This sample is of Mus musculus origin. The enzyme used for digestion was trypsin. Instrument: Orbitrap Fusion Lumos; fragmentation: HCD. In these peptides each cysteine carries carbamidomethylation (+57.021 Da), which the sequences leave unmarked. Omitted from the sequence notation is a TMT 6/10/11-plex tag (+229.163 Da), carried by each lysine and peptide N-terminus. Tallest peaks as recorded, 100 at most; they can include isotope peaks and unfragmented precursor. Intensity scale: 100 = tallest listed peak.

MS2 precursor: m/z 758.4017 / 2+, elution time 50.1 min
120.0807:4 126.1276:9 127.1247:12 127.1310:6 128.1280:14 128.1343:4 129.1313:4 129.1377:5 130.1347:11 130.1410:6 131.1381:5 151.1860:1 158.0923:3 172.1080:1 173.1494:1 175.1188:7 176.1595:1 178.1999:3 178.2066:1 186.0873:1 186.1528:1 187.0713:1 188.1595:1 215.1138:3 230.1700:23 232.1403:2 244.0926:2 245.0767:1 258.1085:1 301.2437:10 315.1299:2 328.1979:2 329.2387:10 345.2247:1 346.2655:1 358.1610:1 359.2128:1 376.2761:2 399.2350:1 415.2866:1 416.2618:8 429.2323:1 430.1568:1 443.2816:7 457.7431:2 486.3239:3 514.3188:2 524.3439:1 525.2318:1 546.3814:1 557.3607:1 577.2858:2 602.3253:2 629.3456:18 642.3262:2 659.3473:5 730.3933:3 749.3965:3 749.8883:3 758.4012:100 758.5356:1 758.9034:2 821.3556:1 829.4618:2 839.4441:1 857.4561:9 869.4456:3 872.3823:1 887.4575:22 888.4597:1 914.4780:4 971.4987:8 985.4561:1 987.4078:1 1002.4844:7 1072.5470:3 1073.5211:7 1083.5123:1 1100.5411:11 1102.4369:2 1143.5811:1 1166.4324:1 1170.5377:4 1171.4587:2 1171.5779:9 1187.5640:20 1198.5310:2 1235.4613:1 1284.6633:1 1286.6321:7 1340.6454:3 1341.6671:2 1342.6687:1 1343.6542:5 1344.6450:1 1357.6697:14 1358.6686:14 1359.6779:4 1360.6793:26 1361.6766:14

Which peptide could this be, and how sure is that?
VNADEVGGEALGR
Certainty: near certain

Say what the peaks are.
{"126.1276": "reporter", "127.1247": "reporter", "127.1310": "reporter", "128.1280": "reporter", "128.1343": "reporter", "129.1313": "reporter", "129.1377": "reporter", "130.1347": "reporter", "130.1410": "reporter", "131.1381": "reporter", "158.0923": "y1-NH3", "175.1188": "y1", "186.0873": "internal NA", "187.0713": "internal AD", "215.1138": "y2-NH3", "230.1700": "tag ion", "232.1403": "y2", "244.0926": "internal GGE", "245.0767": "internal DE", "258.1085": "internal GEA", "301.2437": "a1", "315.1299": "internal GGEA", "328.1979": "y3-NH3", "329.2387": "b1", "345.2247": "y3", "399.2350": "y4-NH3", "415.2866": "a2", "416.2618": "y4", "430.1568": "internal NADE", "443.2816": "b2", "486.3239": "a3", "514.3188": "b3", "602.3253": "y6", "629.3456": "b4", "642.3262": "y7-NH3", "659.3473": "y7", "749.3965": "precursor-H2O(2+)", "749.8883": "precursor-NH3(2+)", "758.4012": "precursor(2+)", "758.9034": "precursor(2+)+i", "829.4618": "a6", "839.4441": "b6-H2O", "857.4561": "b6", "869.4456": "y9-H2O", "887.4575": "y9", "888.4597": "y9+i", "914.4780": "b7", "971.4987": "b8", "985.4561": "y10-NH3", "1002.4844": "y10", "1072.5470": "a9", "1073.5211": "y11", "1083.5123": "b9-NH3", "1100.5411": "b9", "1143.5811": "a10", "1170.5377": "y12-NH3", "1171.5779": "b10", "1187.5640": "y12", "1284.6633": "b11"}

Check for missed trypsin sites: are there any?
None were missed.

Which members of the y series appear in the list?
y1, y2, y3, y4, y6, y7, y9, y10, y11 and y12.